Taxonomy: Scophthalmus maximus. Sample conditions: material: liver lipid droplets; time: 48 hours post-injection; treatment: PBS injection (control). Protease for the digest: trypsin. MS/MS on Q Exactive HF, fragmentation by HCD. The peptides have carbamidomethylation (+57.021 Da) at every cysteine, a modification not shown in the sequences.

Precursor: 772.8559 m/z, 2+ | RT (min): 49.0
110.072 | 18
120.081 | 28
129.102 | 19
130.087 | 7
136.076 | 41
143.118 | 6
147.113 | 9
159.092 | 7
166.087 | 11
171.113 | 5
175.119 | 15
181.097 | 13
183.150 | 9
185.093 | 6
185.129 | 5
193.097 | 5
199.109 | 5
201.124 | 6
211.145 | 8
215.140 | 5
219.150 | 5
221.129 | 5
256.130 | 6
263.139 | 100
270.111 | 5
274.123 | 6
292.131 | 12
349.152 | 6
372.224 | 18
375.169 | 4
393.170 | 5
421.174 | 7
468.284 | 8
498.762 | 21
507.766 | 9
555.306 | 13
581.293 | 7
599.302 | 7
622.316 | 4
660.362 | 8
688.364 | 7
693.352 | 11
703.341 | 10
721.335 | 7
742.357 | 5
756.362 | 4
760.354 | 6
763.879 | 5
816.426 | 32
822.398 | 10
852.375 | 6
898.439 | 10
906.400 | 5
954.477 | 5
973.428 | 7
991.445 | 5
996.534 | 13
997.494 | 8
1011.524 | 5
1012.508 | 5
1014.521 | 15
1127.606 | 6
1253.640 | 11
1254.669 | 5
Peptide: CLTQSGISGSYQPF
ID confidence: near certain
PTMs: only the fixed ones
Molecular formula: C67H101N17O23S
Calculated mass: 1543.6977 Da
Precursor mass error: -0.3 ppm
Intensity explained: 33%
Bond coverage: 7 of 13
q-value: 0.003
Observed mass: 1543.697 Da
Termini: one end was not made by the enzyme
Fragment assignments: 166.087 [y1], 263.139 [y2], 898.439 [y8], 274.123 [b2], 375.169 [b3], 760.354 [b7], 991.445 [b10], 742.357 [b7-H2O], 973.428 [b10-H2O], 120.081 [imm(F)], 136.076 [imm(Y)]